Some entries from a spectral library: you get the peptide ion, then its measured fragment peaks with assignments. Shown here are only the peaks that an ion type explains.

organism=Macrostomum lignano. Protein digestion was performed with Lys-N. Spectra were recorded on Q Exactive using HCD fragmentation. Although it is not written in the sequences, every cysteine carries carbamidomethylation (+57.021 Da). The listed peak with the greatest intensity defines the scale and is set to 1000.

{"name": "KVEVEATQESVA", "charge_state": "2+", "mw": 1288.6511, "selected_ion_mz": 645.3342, "mzs": [101.0716,102.0556,155.0818,159.1130,173.0926,187.1080,189.1236,199.0716,201.1239,212.1035,217.0822,228.1709,229.1188,230.1136,240.0978,258.1089,357.2140,359.1562,370.2034,379.2083,428.2872,430.1935,434.2325,456.2822,498.7539,507.7598,542.2701,585.3253,656.3624,739.3992,757.4108,867.4606,885.4692,1014.5128,1083.5331,1101.5436], "intensities": [468,593,137,606,118,494,536,323,144,199,132,113,185,375,103,317,313,149,593,175,102,114,321,470,100,128,160,555,777,425,757,164,620,287,1000,437], "ion": ["imm Q","imm E","internal AT-18","internal SV-28","internal AT","internal SV","y2","internal ES-18","internal VE-28","internal TQ-18","internal ES","b2","internal VE","internal TQ","internal QE-18","internal QE","b3","internal TQE","b7-18^2+","b7^2+","a4","internal EATQ","b8-18^2+","b4","b9-18^2+","b9^2+","b10-18^2+","b5","b6","b7-18","b7","b8-18","b8","b9","b10-18","b10"]}
Conf.: confident